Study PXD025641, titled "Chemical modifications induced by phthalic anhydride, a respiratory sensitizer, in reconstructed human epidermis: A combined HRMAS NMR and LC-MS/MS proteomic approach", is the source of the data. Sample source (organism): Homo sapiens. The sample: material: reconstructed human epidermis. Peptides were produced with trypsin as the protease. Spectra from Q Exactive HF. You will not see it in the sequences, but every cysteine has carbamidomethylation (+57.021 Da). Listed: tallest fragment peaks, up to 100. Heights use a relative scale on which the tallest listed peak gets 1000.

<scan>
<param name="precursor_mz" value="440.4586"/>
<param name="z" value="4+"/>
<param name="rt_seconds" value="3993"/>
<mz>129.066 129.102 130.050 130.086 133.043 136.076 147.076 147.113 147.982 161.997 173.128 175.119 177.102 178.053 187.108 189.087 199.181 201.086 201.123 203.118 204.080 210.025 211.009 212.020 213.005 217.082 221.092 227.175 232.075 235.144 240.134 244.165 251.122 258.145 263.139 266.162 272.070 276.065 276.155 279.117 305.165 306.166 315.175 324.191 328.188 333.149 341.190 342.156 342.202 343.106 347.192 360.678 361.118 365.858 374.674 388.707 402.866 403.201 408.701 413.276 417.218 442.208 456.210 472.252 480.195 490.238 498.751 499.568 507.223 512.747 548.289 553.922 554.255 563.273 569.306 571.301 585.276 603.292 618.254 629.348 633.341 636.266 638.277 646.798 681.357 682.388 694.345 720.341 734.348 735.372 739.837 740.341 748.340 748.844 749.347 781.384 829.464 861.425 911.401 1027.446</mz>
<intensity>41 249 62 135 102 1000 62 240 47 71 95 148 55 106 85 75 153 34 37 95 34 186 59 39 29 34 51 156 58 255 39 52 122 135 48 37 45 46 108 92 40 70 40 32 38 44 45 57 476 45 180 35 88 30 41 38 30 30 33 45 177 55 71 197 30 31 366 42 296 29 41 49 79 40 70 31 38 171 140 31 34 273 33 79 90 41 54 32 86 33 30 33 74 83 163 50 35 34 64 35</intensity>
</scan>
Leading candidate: VYGFHKDYIECAEK - confident, 99%
Modifications: only the fixed ones
Mass error: -1.7 ppm
Intensity explained: 43%
Backbone bonds with an ion: 11 of 13
Observed mass: 1757.805 Da
Order taken from the database: H5-K6, D7-Y8
Peak identities: [(129.10, "y1-H2O"), (130.09, "y1-NH3"), (133.04, "imm C(cam)"), (136.08, "imm Y"), (147.11, "y1"), (235.14, "a2"), (258.15, "y2-H2O"), (263.14, "b2"), (276.16, "y2"), (342.16, "GFH internal"), (343.11, "ECA-H2O internal"), (347.19, "y3"), (361.12, "ECA internal"), (499.57, "y12+++"), (507.22, "y4"), (553.92, "y13+++"), (554.26, "y13+++ isotope"), (618.25, "y5-H2O"), (636.27, "y5"), (646.80, "y10++"), (720.34, "y11++"), (739.84, "y12-H2O++"), (740.34, "y12-NH3++"), (748.84, "y12++"), (749.35, "y6"), (1027.45, "y8")]